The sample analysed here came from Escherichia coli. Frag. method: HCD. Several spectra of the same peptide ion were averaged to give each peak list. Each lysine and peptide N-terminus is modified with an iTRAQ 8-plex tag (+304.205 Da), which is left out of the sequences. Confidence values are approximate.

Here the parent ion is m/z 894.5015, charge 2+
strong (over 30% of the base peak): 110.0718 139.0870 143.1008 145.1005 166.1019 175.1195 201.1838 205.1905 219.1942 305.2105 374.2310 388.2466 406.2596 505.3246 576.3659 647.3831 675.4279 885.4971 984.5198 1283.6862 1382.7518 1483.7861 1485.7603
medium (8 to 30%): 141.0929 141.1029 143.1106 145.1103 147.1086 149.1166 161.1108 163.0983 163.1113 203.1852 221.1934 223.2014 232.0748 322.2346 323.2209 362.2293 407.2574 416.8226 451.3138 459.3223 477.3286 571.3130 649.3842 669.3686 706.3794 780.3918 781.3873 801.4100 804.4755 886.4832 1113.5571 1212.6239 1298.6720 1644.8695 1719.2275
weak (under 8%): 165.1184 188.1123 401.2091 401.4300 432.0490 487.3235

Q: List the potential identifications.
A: TVAVEHAEPVYLR (confident, 99%)

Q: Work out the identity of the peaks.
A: 110.0718 immonium H | 175.1195 y1 | 305.2105 whole tag | 406.2596 b1 | 407.2574 b1 isotope | 477.3286 a2 | 487.3235 b2-18 | 505.3246 b2 | 571.3130 b8^2 | 576.3659 b3 | 647.3831 y5 | 669.3686 b10^2 | 675.4279 b4 | 804.4755 b5 | 885.4971 precursor-18^2 | 984.5198 y8 | 1113.5571 y9 | 1212.6239 y10 | 1283.6862 y11 | 1382.7518 y12

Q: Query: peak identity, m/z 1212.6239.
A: That's y10 at m/z 1212.6239, in other words the last 10 residues (VEHAEPVYLR), charge 1+.

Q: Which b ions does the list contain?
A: b1, b2, b3, b4, b5, b8 and b10.

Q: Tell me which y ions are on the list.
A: y1, y5, y8, y9, y10, y11 and y12.